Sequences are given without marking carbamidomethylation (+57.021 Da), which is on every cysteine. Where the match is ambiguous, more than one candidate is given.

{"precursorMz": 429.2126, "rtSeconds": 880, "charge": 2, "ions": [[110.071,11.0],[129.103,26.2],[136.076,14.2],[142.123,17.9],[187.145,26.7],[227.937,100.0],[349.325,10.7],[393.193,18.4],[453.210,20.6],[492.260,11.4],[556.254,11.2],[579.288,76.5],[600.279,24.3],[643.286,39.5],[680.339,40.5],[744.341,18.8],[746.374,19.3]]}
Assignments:
393.19  y3
556.25  y4
643.29  y5
744.34  y6
492.26  y4-CH4SO
579.29  y5-CH4SO
680.34  y6-CH4SO
187.15  a2
136.08  imm. Y
Match: LTSYAM[Oxidation]R (very high)
Chemical formula: C36H60N10O12S | Bonds covered: 4 of 6 | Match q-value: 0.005 | Protein's organism: Heterocephalus glaber | Observed mass: 856.411 Da | Residues the ladder does not order: A5-R7

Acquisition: The study's record names Mus musculus and Heterocephalus glaber. The sample: extract: in-gel tryptic digest. For digestion, trypsin was used. Mass spectrometer: Orbitrap Exploris 480. Fragmentation method: HCD.